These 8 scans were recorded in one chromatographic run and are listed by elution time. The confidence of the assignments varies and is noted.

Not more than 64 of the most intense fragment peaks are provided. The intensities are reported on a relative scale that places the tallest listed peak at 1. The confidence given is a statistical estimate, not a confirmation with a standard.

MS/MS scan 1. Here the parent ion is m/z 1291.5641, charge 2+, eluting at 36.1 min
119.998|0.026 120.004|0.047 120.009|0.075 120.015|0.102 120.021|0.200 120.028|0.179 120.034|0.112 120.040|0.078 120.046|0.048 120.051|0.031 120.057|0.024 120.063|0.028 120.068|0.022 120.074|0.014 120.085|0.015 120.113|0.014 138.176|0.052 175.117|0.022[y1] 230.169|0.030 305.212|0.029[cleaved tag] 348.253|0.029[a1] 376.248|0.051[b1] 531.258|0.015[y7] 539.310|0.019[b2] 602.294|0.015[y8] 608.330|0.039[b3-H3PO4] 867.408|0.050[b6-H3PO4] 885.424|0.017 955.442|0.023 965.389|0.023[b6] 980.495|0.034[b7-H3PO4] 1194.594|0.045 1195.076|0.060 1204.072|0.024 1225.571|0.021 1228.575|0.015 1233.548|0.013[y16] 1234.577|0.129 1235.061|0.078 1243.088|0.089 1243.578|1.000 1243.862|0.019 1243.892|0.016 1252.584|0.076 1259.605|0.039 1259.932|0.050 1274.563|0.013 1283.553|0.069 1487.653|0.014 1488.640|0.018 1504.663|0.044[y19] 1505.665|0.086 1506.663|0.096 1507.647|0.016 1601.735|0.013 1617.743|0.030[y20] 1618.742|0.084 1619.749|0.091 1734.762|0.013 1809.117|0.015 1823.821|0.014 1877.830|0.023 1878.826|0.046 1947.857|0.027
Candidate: [TMTpro]-AYS[Phospho]GSDLPSSSSGGANGTAGGGGGAR
Conf.: moderate, 65%
Alternatives: [TMTpro]-AYSGS[Phospho]DLPSSSSGGANGTAGGGGGAR, very weak, 20%
The peaks do not settle the modification site.
Neutral mass: 2581.114 Da

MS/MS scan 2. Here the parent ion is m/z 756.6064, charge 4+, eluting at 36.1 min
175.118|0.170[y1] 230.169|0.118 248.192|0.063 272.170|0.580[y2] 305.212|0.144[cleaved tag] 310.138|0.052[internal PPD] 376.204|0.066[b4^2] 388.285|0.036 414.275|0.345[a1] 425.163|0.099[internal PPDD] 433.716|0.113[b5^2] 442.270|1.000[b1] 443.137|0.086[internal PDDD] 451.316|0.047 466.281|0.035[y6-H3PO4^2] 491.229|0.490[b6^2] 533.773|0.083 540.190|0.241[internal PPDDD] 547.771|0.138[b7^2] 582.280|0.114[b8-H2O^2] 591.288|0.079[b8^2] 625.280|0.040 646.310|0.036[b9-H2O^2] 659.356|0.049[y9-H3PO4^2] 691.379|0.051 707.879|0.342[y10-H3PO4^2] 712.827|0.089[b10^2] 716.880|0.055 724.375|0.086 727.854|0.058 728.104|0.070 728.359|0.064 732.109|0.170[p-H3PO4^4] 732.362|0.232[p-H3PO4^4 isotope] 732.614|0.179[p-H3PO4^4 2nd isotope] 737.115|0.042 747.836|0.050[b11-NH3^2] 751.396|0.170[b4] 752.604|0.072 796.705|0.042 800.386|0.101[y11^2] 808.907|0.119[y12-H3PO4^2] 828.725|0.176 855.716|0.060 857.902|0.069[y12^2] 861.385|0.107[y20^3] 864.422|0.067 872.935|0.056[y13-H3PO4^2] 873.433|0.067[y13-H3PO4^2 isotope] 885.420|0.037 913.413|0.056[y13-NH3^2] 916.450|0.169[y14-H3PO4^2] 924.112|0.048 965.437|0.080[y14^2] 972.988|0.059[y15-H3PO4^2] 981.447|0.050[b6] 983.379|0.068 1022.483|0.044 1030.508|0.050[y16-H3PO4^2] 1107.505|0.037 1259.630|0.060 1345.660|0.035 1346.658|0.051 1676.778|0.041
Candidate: [TMTpro]-HPPDDDLSQDSPEQEASK[TMTpro]S[Phospho]PR
Conf.: strong, 90%
Alternatives: [TMTpro]-HPPDDDLSQDSPEQEAS[Phospho]K[TMTpro]SPR, very weak, 5%
The peaks do not settle the modification site.
Mods: a TMTpro tag on the N-terminus, a TMTpro tag on K18 and phosphorylation on S19
Neutral mass: 3022.396 Da

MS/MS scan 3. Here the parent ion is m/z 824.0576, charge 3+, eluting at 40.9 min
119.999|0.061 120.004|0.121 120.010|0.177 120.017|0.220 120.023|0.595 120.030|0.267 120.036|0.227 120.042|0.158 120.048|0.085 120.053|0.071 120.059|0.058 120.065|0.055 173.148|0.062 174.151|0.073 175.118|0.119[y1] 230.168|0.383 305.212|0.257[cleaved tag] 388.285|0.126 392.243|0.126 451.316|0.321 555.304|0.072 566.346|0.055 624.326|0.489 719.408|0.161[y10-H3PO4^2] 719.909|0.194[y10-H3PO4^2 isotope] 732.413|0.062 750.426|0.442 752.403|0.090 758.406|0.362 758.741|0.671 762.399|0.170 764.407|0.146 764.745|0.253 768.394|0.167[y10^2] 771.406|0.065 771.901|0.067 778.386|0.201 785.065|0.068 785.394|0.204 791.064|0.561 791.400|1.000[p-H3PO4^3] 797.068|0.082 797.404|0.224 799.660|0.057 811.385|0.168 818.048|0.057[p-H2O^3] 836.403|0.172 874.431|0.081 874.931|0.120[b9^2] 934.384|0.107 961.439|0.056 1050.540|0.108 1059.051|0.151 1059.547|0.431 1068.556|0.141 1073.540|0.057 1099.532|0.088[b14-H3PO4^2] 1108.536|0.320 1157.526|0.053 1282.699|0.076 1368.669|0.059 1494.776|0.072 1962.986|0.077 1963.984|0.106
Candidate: [TMTpro]-VFGS[Phospho]C[Carbamidomethyl]S[Phospho]K[TMTpro]TIEM[Oxidation]LTGR
Conf.: very weak, 25%
Alternatives: [TMTpro]-VFGS[Phospho]C[Carbamidomethyl]SK[TMTpro]T[Phospho]IEM[Oxidation]LTGR, very weak, 20%; [TMTpro]-VFGS[Phospho]C[Carbamidomethyl]SK[TMTpro]TIEM[Oxidation]LT[Phospho]GR, very weak, 15%
The peaks do not settle the modification site.
Neutral mass: 2469.151 Da

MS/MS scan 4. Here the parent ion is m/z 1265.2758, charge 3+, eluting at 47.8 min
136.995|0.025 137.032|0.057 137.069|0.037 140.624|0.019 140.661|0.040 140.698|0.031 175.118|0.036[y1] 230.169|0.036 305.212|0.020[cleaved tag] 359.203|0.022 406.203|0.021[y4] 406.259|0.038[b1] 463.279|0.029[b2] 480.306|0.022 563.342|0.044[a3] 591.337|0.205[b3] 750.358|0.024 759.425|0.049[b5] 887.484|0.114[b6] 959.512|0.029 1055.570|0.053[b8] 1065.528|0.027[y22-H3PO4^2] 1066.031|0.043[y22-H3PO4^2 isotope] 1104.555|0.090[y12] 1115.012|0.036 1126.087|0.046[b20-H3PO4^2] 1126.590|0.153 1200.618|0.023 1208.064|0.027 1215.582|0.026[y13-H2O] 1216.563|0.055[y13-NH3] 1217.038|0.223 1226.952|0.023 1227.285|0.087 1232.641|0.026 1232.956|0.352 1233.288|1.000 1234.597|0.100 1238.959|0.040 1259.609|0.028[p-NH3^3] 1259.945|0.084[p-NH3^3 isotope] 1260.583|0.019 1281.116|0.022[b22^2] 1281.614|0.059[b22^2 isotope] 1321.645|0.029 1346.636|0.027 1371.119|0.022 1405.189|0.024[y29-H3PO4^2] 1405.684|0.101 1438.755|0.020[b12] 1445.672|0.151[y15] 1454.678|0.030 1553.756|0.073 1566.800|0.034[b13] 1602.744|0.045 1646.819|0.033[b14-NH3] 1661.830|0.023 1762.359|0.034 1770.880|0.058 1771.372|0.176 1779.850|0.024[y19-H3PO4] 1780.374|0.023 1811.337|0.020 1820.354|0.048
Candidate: [TMTpro]-TGQPAQPAPSAQQPPRPPAS[Phospho]PDEPSVAASSVGSSR
Conf.: strong, 90%
Mods: a TMTpro tag on the N-terminus and phosphorylation on S20
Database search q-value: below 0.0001
Neutral mass: 3792.806 Da

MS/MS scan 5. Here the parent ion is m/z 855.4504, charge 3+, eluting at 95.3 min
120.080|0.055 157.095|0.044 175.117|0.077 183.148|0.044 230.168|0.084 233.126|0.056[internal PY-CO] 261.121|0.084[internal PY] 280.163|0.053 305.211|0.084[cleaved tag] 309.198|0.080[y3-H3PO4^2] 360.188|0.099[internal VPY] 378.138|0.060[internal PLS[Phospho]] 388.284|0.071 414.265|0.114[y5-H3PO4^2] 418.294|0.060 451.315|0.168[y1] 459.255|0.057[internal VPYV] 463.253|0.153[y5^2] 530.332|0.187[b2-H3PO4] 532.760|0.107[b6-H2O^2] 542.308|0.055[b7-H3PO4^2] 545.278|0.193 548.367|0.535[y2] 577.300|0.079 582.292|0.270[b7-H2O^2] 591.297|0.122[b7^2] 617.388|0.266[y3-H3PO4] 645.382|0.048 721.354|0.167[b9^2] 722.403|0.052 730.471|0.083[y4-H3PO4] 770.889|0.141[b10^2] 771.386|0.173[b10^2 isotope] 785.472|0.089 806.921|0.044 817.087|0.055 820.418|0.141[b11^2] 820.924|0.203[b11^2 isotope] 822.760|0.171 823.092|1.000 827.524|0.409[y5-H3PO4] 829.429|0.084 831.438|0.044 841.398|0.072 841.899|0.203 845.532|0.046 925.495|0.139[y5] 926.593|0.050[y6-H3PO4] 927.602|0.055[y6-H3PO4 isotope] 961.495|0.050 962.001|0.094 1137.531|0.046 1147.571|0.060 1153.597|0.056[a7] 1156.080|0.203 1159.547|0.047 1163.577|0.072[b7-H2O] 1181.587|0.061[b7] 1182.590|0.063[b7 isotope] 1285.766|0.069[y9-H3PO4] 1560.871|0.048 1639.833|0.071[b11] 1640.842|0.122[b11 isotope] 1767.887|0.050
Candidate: [TMTpro]-RS[Phospho]PQQTVPYVVPLS[Phospho]PK[TMTpro]
Conf.: strong, 95%
Mods: a TMTpro tag on the N-terminus, phosphorylation on S2, phosphorylation on S14 and a TMTpro tag on K16
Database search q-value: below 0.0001
Neutral mass: 2563.329 Da

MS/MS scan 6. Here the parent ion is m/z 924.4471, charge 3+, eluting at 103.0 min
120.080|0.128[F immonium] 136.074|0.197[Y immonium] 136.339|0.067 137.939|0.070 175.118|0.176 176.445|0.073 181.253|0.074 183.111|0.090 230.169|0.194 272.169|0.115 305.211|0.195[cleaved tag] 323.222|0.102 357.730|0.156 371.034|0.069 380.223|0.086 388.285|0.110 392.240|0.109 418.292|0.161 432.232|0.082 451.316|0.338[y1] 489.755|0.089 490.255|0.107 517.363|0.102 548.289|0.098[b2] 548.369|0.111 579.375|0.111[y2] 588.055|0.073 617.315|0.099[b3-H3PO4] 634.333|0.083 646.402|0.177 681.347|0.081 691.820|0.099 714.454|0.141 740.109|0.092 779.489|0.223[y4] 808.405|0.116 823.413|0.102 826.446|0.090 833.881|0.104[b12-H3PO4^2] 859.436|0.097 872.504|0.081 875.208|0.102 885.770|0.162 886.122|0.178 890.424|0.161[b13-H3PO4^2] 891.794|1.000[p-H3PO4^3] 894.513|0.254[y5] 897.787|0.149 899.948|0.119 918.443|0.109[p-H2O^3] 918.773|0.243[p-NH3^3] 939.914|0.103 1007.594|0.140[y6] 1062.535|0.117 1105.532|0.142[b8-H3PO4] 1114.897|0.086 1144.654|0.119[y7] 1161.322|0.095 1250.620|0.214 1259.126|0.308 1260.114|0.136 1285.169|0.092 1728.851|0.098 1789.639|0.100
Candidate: [TMTpro]-NES[Phospho]SSSVQNYFHLDSLQK[TMTpro]
Conf.: weak, 50%
Alternatives: [TMTpro]-NESS[Phospho]SSVQNYFHLDSLQK[TMTpro], very weak, 20%; [TMTpro]-NESSS[Phospho]SVQNYFHLDSLQK[TMTpro], very weak, 20%; [TMTpro]-NESSSS[Phospho]VQNYFHLDSLQK[TMTpro], very weak, 10%
The peaks do not settle the modification site.
Neutral mass: 2770.319 Da

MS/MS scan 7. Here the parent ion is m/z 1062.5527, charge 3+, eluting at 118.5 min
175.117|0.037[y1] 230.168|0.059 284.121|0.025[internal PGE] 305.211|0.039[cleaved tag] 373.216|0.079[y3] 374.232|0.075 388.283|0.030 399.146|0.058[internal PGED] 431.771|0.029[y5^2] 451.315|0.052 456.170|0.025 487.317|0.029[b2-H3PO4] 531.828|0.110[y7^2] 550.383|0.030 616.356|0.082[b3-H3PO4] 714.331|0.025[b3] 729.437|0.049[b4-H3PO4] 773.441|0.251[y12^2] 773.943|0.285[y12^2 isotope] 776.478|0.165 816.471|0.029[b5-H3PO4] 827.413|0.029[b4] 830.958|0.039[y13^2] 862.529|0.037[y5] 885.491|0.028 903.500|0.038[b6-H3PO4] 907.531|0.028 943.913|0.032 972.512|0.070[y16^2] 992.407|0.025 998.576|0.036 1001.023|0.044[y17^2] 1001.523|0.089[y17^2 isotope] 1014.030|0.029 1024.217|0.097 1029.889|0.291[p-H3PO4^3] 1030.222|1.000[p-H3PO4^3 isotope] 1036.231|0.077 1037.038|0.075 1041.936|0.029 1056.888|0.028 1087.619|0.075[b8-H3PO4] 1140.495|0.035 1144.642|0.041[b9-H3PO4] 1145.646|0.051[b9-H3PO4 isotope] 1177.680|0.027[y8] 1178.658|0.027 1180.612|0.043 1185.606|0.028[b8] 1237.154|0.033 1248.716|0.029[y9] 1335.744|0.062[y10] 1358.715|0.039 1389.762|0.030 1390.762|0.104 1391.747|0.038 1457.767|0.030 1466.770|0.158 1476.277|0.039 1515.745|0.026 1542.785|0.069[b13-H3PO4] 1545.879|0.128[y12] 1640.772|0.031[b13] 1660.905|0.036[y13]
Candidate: [TMTpro]-S[Phospho]LELSSLAGPGEDPLSADSLGK[TMTpro]PTR
Conf.: very strong, 99%
Mods: a TMTpro tag on the N-terminus, phosphorylation on S1 and a TMTpro tag on K22
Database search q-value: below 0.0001
Neutral mass: 3184.636 Da

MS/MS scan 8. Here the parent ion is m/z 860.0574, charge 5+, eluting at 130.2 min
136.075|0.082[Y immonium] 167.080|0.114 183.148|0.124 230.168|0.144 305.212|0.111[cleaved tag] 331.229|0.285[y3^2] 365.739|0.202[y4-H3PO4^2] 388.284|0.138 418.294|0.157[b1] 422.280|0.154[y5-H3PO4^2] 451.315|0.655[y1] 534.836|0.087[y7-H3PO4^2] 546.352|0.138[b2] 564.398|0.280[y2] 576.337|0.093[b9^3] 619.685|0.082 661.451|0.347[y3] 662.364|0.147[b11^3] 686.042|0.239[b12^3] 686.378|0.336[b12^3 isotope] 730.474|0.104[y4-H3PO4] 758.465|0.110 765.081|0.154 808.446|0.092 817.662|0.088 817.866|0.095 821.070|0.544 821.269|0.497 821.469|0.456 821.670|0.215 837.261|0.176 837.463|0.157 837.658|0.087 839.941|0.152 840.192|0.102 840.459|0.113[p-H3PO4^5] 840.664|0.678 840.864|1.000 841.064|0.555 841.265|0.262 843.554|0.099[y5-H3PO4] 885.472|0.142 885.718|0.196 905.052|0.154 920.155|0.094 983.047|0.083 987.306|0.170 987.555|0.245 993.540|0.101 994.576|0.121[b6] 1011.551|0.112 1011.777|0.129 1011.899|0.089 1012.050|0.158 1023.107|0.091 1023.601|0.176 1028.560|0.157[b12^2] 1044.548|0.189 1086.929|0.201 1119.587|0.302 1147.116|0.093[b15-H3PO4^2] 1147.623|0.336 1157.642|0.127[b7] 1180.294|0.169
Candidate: [TMTpro]-IQFTSLYHK[TMTpro]EEAPAS[Phospho]PLRPLYPQIS[Phospho]PLK[TMTpro]
Conf.: strong, 95%
Mods: a TMTpro tag on the N-terminus, a TMTpro tag on K9, phosphorylation on S15, phosphorylation on S25 and a TMTpro tag on K28
Neutral mass: 4295.251 Da

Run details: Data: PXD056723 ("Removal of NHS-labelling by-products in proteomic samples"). Species listed for the study: Homo sapiens and Bos taurus. Sample details: strain: Expi293; material: cell line tryptic peptides; treatment: pooled quench conditions; extract: phosphopeptide enriched (Zr IMAC); pooled channels: Tris, hydroxylamine, methylamine quench. Digestion protease: trypsin. Fragment spectra were generated by HCD and measured on Orbitrap Ascend.